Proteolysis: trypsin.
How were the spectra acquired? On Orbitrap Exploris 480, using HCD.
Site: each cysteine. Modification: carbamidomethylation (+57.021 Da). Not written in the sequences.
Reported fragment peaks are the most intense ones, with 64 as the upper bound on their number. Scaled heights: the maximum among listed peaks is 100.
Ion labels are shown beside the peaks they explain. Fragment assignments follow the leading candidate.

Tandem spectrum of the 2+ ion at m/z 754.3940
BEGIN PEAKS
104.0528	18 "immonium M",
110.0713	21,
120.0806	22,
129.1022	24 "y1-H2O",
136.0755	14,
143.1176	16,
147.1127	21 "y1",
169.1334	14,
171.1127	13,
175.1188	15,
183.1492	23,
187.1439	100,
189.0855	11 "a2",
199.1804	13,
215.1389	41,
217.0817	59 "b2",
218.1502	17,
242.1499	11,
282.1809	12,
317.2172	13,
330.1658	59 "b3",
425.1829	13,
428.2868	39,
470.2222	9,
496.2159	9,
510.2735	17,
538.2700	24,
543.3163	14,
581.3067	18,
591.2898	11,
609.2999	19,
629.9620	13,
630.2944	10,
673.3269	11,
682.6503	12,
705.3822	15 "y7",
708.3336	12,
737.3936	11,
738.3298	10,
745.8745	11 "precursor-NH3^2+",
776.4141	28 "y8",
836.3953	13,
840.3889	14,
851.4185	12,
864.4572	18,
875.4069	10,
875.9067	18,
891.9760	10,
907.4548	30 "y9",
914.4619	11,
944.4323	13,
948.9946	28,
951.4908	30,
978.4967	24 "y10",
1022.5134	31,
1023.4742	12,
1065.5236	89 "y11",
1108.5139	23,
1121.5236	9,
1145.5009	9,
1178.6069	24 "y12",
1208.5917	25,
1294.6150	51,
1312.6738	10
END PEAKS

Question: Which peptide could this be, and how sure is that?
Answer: SELISAMAAESGLTK
Posterior probability: 90%
Likely also present: TLASHALCIFGDHQDVMSTR (3+, m/z 753.69): 175.1188 y1, 215.1389 b2, 581.3067 b6, 708.3336 y6, 836.3953 y7, 1145.5009 y10